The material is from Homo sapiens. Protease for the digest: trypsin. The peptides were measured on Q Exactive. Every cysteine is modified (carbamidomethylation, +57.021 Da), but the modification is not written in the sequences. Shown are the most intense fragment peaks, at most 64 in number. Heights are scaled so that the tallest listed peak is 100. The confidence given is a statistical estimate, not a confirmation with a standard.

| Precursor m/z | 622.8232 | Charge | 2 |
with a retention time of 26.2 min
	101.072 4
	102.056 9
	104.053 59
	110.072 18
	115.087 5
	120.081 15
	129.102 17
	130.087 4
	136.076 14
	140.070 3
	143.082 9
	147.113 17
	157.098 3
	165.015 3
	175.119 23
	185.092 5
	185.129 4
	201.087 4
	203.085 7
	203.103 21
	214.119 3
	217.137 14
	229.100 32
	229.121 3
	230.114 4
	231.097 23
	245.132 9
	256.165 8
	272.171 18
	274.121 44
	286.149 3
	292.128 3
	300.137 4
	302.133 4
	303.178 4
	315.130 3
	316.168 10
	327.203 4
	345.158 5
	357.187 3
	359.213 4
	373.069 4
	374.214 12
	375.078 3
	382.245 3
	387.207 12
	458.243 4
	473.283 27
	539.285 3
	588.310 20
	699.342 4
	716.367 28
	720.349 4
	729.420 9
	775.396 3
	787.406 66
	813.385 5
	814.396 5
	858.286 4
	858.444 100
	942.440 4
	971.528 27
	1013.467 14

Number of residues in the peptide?
Residue count: 12.

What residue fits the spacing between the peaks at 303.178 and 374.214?
That is a gap of 71.036, so it matches alanine (A) (residue mass 71.037).

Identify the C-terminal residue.
R = arginine.

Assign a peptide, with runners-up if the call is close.
1. AAMLAAQDVAQR, secure

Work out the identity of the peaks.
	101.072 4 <Q immonium>
	102.056 9 <none>
	104.053 59 <M immonium>
	110.072 18 <none>
	115.087 5 <a2>
	120.081 15 <none>
	129.102 17 <none>
	130.087 4 <none>
	136.076 14 <none>
	140.070 3 <none>
	143.082 9 <b2>
	147.113 17 <none>
	157.098 3 <none>
	165.015 3 <none>
	175.119 23 <y1>
	185.092 5 <none>
	185.129 4 <int LA>
	201.087 4 <none>
	203.085 7 <int AM>
	203.103 21 <none>
	214.119 3 <none>
	217.137 14 <int ML-CO>
	229.100 32 <none>
	229.121 3 <none>
	230.114 4 <none>
	231.097 23 <none>
	245.132 9 <int ML>
	256.165 8 <int LAA>
	272.171 18 <none>
	274.121 44 <b3>
	286.149 3 <y2-NH3>
	292.128 3 <none>
	300.137 4 <none>
	302.133 4 <none>
	303.178 4 <y2>
	315.130 3 <int AQD>
	316.168 10 <int AML>
	327.203 4 <none>
	345.158 5 <none>
	357.187 3 <y3-NH3>
	359.213 4 <a4>
	373.069 4 <none>
	374.214 12 <y3>
	375.078 3 <none>
	382.245 3 <none>
	387.207 12 <b4>
	458.243 4 <b5>
	473.283 27 <y4>
	539.285 3 <none>
	588.310 20 <y5>
	699.342 4 <y6-NH3>
	716.367 28 <y6>
	720.349 4 <none>
	729.420 9 <none>
	775.396 3 <none>
	787.406 66 <y7>
	813.385 5 <none>
	814.396 5 <none>
	858.286 4 <none>
	858.444 100 <y8>
	942.440 4 <none>
	971.528 27 <y9>
	1013.467 14 <none>

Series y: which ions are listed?
y1, y2, y3, y4, y5, y6, y7, y8 and y9.

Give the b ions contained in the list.
b2, b3, b4 and b5.

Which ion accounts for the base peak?
m/z 858.444 is y8: the last 8 residues (AAQDVAQR), charge 1+.

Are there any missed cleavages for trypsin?
None present.